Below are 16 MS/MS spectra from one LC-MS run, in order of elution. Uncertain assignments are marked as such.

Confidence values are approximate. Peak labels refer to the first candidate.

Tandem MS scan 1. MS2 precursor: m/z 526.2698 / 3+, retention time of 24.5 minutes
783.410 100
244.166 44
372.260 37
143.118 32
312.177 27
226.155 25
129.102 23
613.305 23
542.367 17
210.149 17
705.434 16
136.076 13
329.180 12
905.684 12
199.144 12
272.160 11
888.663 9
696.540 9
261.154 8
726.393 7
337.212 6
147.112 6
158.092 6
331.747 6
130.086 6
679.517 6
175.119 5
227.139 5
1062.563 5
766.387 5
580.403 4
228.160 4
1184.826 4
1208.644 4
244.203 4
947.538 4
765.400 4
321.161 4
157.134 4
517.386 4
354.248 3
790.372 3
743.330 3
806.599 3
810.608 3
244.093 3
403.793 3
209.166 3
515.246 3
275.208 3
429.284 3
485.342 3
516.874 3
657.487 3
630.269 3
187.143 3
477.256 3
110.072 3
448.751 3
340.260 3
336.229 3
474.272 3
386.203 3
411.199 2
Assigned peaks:
147.112: y1
275.208: y2
372.260: y3
485.342: y4
542.367: y5
705.434: y6
947.538: y8
474.272: y8 2+
1062.563: y9
272.160: b2
329.180: b3
386.203: b4
515.246: b5
630.269: b6
129.102: y1-H2O
130.086: y1-NH3
354.248: y3-H2O
143.118: a1
244.166: a2
244.093: int(GGE)
136.076: imm Y
Best hit: (cam)-LTGGEDNQYGIPKK
Match confidence: likely

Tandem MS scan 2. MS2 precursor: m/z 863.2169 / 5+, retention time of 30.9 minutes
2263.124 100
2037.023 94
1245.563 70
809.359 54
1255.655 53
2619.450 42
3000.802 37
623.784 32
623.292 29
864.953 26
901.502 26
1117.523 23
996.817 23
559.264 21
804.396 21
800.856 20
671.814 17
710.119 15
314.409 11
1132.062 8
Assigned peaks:
901.502: y8
1255.655: y11
2037.023: y18
2263.124: y20
1132.062: y20 2+
1117.523: b9
559.264: b9 2+
1245.563: b10
623.292: b10 2+
671.814: b11 2+
Best hit: LHEHDTQQQQPPPQQQQPEPEVAEQQPEQPETKLEGK as its M+1 isotope
Match confidence: possible

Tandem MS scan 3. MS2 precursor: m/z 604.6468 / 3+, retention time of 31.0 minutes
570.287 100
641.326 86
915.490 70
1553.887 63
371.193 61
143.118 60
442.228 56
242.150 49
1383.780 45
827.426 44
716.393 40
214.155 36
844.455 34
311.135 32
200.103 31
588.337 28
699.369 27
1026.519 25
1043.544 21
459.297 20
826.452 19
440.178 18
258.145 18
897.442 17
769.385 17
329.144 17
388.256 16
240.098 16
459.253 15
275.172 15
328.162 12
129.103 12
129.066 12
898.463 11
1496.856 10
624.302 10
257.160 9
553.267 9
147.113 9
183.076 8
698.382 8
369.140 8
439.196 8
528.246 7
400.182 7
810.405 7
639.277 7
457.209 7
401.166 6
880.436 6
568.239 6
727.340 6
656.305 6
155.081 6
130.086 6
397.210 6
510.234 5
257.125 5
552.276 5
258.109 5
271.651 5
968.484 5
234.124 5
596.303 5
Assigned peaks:
147.113: y1
275.172: y2
388.256: y3
459.297: y4
588.337: y5
716.393: y6
844.455: y7
915.490: y8
1043.544: y9
242.150: b2
371.193: b3
442.228: b4
570.287: b5
641.326: b6
769.385: b7
897.442: b8
968.484: b9
129.103: y1-H2O
130.086: y1-NH3
257.160: y2-H2O
258.145: y2-NH3
698.382: y6-H2O
699.369: y6-NH3
827.426: y7-NH3
898.463: y8-NH3
1026.519: y9-NH3
552.276: b5-H2O
553.267: b5-NH3
624.302: b6-NH3
143.118: a1
214.155: a2
200.103: int(AQ)
240.098: int(QE-H2O)
257.125: int(QQ)
258.109: int(QE)
311.135: int(EAQ-H2O)
328.162: int(QAQ)
329.144: int(EAQ)
400.182: int(AEAQ)
Best hit: (cam)-IAEAQAQQAQQEALQK
Match confidence: likely

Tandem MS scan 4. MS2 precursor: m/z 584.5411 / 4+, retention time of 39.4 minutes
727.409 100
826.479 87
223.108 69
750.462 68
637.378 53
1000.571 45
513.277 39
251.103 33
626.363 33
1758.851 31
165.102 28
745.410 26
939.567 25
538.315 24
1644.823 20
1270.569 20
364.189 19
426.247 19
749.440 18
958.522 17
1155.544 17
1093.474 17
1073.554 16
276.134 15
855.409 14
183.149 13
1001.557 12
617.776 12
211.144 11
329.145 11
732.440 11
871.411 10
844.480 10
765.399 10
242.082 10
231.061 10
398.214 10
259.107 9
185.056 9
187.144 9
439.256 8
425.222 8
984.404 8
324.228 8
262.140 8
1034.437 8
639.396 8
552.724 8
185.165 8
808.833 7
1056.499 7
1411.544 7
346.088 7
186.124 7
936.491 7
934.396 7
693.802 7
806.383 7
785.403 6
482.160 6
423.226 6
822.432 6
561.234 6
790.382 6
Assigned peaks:
165.102: y3 2+
426.247: y4
513.277: y5
626.363: y6
727.409: y7
826.479: y8
939.567: y9
765.399: y14 2+
822.432: y15 2+
1758.851: y16
276.134: b2
806.383: b7
855.409: b15 2+
871.411: y16-NH3 2+
259.107: b2-NH3
Best hit: FQSTIN(deam)NHDNSHLVTISPGPR
Match confidence: possible
Also possible: FQSTINN(deam)HDNSHLVTISPGPR [unlikely]

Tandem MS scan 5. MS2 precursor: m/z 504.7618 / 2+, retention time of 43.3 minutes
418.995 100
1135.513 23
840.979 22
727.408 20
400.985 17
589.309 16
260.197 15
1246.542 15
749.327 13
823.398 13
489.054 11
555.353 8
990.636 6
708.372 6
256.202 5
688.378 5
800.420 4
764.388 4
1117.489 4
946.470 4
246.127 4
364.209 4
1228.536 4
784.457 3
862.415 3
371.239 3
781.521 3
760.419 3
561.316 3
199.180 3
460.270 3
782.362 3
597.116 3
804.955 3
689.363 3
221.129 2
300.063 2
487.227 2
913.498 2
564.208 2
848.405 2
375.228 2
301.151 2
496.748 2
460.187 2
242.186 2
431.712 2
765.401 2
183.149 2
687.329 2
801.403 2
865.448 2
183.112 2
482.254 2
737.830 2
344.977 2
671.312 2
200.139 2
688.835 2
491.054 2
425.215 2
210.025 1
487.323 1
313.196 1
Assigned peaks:
260.197: y2
375.228: y3
708.372: y5
823.398: y6
301.151: b2
487.227: b3
749.327: b5
862.415: b6
431.712: b6 2+
242.186: y2-H2O
Best hit: K(cam)DWFDIK
Match confidence: unlikely
Also possible: (cam)-KDWFDIK [unlikely]

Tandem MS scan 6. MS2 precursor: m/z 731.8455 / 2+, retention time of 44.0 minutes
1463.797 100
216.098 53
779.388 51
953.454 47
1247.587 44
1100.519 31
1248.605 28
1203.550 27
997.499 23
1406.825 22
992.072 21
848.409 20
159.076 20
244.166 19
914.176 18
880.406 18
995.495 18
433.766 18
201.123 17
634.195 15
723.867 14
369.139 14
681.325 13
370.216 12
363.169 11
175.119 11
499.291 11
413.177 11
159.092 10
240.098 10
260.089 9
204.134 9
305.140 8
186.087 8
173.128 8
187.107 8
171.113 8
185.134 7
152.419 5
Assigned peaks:
204.134: y1
779.388: y6
953.454: y8
1100.519: y9
1247.587: y10
216.098: b2
363.169: b3
187.107: y1-NH3
848.409: y7-H2O
Best hit: SQFFSSPSVYEK(cam)
Match confidence: unlikely

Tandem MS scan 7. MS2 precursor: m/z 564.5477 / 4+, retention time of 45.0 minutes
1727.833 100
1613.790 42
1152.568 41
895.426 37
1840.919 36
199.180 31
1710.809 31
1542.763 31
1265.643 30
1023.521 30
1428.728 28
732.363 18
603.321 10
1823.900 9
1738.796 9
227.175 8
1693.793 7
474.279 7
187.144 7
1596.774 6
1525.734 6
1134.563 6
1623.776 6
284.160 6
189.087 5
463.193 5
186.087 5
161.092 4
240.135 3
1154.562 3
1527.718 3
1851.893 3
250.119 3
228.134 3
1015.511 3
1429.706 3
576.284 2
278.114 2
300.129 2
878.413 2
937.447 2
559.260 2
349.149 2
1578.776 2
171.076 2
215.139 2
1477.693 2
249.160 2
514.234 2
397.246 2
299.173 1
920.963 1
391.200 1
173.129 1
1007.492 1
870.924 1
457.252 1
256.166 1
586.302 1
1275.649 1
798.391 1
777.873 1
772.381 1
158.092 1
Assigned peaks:
474.279: y3
603.321: y4
732.363: y5
895.426: y6
1023.521: y7
1152.568: y8
1265.643: y9
1542.763: y11
1613.790: y12
1727.833: y13
1840.919: y14
920.963: y14 2+
227.175: b2
457.252: y3-NH3
1134.563: y8-H2O
1525.734: y11-NH3
1596.774: y12-NH3
798.391: y12-H2O 2+
1710.809: y13-NH3
1823.900: y14-NH3
397.246: b4-H2O
199.180: a2
158.092: int(NA-CO)
161.092: int(ST-CO)
171.076: int(ST-H2O)
186.087: int(NA)
187.144: int(TI-CO)
189.087: int(ST)
215.139: int(TI)
228.134: int(IN)
250.119: int(NY-CO)
278.114: int(NY)
299.173: int(INA)
300.129: int(NAN)
349.149: int(ANY)
391.200: int(NYI)
463.193: int(NANY)
Best hit: LISTINANYIEKYEENRK(cam)
Match confidence: possible

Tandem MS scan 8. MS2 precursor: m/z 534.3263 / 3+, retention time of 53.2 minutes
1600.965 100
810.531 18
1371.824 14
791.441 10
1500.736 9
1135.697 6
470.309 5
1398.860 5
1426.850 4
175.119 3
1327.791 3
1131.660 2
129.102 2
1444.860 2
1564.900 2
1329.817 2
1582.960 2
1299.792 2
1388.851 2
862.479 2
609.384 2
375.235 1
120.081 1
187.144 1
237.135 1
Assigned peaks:
175.119: y1
470.309: y4
810.531: y7
1135.697: y10
1388.851: y12
791.441: b7
862.479: b8
1131.660: b10
1327.791: b12
1426.850: b13
609.384: y5-NH3
1371.824: y12-NH3
1299.792: a12
1398.860: a13
1600.965: precursor
Best hit: (fo)-IAPRPIDALRPVVR
Match confidence: probable
Share of listed intensity explained: 88%
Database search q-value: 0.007
Residues the ladder does not order: I1-A2, P3-R4, P5-D7, L9-R10, P11-V12

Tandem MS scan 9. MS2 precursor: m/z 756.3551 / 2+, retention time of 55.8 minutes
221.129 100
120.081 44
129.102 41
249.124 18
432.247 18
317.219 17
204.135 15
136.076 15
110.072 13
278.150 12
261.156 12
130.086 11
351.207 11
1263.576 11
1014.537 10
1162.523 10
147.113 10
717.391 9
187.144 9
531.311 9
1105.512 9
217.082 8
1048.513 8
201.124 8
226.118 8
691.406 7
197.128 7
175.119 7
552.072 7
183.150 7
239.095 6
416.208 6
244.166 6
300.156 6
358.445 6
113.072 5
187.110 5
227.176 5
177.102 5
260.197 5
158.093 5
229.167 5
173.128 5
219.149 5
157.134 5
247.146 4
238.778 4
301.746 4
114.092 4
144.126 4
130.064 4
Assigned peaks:
147.113: y1
260.197: y2
432.247: y3
531.311: y4
717.391: y5
1162.523: y9
1263.576: y10
249.124: b2
129.102: y1-H2O
130.086: y1-NH3
221.129: a2
217.082: int(TD)
120.081: imm F
Best hit: TFTDSNEWVD(cam)LK
Match confidence: likely

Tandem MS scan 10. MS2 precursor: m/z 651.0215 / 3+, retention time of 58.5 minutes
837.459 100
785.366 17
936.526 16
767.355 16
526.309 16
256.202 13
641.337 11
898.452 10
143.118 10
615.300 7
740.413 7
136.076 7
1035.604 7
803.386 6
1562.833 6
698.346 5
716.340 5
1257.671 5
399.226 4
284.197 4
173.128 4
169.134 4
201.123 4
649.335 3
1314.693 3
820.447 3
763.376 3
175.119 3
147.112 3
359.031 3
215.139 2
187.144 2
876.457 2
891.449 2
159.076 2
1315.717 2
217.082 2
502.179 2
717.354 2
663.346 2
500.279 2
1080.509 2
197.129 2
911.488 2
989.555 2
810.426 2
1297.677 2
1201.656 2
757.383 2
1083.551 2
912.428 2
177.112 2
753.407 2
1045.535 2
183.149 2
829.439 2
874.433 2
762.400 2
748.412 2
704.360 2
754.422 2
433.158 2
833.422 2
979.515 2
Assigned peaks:
175.119: y1
526.309: y4
641.337: y5
740.413: y6
837.459: y7
936.526: y8
1035.604: y9
284.197: b2
399.226: b3
500.279: b4
615.300: b5
716.340: b6
803.386: b7
698.346: b6-H2O
785.366: b7-H2O
898.452: b8-H2O
143.118: a1
256.202: a2
169.134: int(VP-CO)
173.128: int(SI-CO)
197.129: int(VP)
201.123: int(SI)
217.082: int(DT)
433.158: int(DTDT)
663.346: int(PVDTHI)
Best hit: (cam)-LLDTDTSIVVPVDTHIR
Match confidence: likely

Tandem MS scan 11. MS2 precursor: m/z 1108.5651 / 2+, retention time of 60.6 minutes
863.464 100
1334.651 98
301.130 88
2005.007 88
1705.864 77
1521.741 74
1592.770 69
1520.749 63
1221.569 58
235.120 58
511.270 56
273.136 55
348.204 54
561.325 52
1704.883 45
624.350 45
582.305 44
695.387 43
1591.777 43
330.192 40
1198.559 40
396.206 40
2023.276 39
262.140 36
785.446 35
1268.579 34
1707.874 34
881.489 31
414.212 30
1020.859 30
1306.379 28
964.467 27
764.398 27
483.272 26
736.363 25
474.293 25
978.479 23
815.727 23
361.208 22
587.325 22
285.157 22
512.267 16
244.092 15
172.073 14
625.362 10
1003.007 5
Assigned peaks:
262.140: y2
361.208: y3
474.293: y4
561.325: y5
863.464: y8
978.479: y9
1221.569: y11
1334.651: y12
1520.749: y14
1591.777: y15
1704.883: y16
2005.007: y18
1003.007: y18 2+
348.204: b3
511.270: b4
624.350: b5
695.387: b6
881.489: b8
330.192: b3-H2O
764.398: b7-H2O
483.272: a4
235.120: int(PH)
244.092: int(NE)
273.136: int(HY-CO)
301.130: int(HY)
414.212: int(HYL)
582.305: int(PHYLA)
1521.741: y14 iso1
1592.770: y15 iso1
Best hit: LPHYLASVLNEDSNTSLVDK as its M+1 isotope
Match confidence: confident
Share of listed intensity explained: 73%
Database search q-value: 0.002
Residues the ladder does not order: L1-P2, S7-V8, N10-E11, S13-T15, D19-K20

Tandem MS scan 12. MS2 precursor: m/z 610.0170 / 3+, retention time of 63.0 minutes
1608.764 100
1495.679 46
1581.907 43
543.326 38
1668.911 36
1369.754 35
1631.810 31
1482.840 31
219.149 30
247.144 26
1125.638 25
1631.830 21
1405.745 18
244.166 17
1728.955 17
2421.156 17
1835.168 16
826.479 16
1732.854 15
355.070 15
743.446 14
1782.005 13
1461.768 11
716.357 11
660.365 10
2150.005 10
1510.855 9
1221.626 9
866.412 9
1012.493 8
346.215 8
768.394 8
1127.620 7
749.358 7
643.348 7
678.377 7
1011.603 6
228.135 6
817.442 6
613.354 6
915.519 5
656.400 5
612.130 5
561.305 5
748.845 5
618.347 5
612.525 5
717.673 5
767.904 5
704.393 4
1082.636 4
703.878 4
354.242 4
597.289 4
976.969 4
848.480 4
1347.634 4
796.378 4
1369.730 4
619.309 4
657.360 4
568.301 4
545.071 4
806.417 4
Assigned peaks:
244.166: y2
826.479: y7
1011.603: y9
1082.636: y10
1369.754: y13
1482.840: y14
1581.907: y15
1728.955: y16
247.144: b2
346.215: b3
817.442: b8
643.348: b12 2+
219.149: a2
Best hit: VFVIGTEAGKPWVSLPK
Match confidence: confident
Share of listed intensity explained: 28%
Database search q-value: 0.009
Residues the ladder does not order: G5-E7, G9-K10, P11-W12, V13-L15, P16-K17

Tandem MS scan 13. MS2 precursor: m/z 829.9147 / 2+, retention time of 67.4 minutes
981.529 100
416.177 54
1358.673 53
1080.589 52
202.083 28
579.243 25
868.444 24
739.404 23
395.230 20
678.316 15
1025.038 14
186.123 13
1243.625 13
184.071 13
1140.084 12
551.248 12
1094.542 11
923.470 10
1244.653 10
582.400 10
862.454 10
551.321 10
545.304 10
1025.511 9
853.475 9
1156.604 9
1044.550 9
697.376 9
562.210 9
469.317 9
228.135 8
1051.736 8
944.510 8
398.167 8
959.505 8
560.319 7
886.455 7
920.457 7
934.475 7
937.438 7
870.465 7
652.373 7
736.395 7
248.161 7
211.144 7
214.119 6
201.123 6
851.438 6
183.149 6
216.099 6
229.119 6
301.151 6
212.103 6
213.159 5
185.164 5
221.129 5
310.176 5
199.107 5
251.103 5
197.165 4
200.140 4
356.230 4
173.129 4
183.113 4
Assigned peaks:
248.161: y2
395.230: y3
551.321: y5
652.373: y6
739.404: y7
868.444: y8
981.529: y9
1080.589: y10
202.083: b2
301.151: b3
416.177: b4
579.243: b5
678.316: b6
184.071: b2-H2O
398.167: b4-H2O
551.248: a5
185.164: int(VI-CO)
213.159: int(VI)
Best hit: (cam)-SGVDYVIESTGVFTK
Match confidence: likely

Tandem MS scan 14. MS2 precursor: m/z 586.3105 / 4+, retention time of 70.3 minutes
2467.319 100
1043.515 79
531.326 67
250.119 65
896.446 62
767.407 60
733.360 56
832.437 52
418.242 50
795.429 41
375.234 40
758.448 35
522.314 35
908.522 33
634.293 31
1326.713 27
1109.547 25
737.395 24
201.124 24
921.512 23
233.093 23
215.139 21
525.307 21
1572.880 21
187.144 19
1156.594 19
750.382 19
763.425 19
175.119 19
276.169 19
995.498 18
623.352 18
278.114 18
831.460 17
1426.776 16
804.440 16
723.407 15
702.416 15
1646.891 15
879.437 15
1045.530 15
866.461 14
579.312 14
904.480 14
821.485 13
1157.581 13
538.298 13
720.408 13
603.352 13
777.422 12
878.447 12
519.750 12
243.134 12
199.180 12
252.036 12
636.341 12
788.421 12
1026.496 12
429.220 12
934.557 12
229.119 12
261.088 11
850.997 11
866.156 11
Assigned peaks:
525.307: y4
767.407: y6
896.446: y7
1043.515: y8
1156.594: y9
1326.713: y11
720.408: y12 2+
832.437: y14 2+
278.114: b2
723.407: b13 2+
636.341: y5-NH3
750.382: y6-NH3
878.447: y7-H2O
879.437: y7-NH3
1026.496: y8-NH3
261.088: b2-NH3
250.119: a2
Best hit: NYSTIVHSIGILFENQSYKK as its M+1 isotope
Match confidence: probable
Share of listed intensity explained: 32%
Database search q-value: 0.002
Residues the ladder does not order: N1-Y2, S3-V6, H7-S8, G10-I11, N15-Q16, S17-K20

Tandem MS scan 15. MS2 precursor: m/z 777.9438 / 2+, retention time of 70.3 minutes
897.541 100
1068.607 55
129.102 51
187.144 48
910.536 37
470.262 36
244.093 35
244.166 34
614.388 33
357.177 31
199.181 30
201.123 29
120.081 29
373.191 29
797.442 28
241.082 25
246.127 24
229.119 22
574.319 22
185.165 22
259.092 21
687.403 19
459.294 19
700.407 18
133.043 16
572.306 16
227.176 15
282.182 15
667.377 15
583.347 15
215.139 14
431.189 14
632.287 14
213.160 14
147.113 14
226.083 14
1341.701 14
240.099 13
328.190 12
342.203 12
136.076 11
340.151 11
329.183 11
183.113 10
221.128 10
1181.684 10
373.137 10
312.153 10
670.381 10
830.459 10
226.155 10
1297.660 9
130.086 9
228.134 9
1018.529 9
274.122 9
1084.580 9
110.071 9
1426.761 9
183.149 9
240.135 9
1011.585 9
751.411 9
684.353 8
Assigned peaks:
147.113: y1
459.294: y4
574.319: y5
687.403: y6
897.541: y8
1011.585: y9
1068.607: y10
1181.684: y11
213.160: b2
373.191: b3
129.102: y1-H2O
130.086: y1-NH3
201.123: y2-NH3
329.183: y3-NH3
670.381: y6-NH3
185.165: a2
342.203: int(LLD)
357.177: int(DLQ)
470.262: int(LDLQ)
133.043: imm C(cam)
Best hit: LVC(cam)LGNPLLDLQAK as its M+1 isotope
Match confidence: confident
Share of listed intensity explained: 41%
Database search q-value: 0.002
Residues the ladder does not order: L1-V2, P7-L8, L11-A13

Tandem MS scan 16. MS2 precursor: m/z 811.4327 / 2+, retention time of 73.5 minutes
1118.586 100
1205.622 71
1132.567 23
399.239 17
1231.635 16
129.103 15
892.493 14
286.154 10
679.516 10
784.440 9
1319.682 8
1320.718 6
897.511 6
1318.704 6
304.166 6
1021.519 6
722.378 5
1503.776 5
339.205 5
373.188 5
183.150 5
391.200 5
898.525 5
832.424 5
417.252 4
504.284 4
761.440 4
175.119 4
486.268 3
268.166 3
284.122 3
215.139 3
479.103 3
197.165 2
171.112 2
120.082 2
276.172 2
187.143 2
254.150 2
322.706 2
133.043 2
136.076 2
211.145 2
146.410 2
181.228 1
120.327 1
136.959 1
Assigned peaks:
175.119: y1
722.378: y6
892.493: y8
1021.519: y9
1118.586: y10
1205.622: y11
304.166: b2
417.252: b3
504.284: b4
486.268: b9 2+
1318.704: b12
286.154: b2-H2O
399.239: b3-H2O
276.172: a2
171.112: int(GI)
284.122: int(PEG)
120.082: imm F
136.076: imm Y
Best hit: (fo)-FKLSPEGIAIYAER
Match confidence: probable
Share of listed intensity explained: 63%
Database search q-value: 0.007
Residues the ladder does not order: F1-K2, G7-I8, I10-A12

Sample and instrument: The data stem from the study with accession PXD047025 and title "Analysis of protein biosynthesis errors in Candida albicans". The specimen is from Candida albicans. The study develops mass spectrometry and bioinformatics pipelines to detect low-level amino acid misincorporation across the Candida albicans proteome. It compares a wild-type strain with an engineered strain that misincorporates leucine at high levels at CUG codons. Each lysate was split into 8 gel fractions, and the fractions were reinjected using exclusion lists. Experimental condition: strain: T0; genotype: wild type; material: cells; medium: YPD; time: exponential phase (OD 1.0-1.5). The digesting enzyme was trypsin. These spectra were measured on Q Exactive.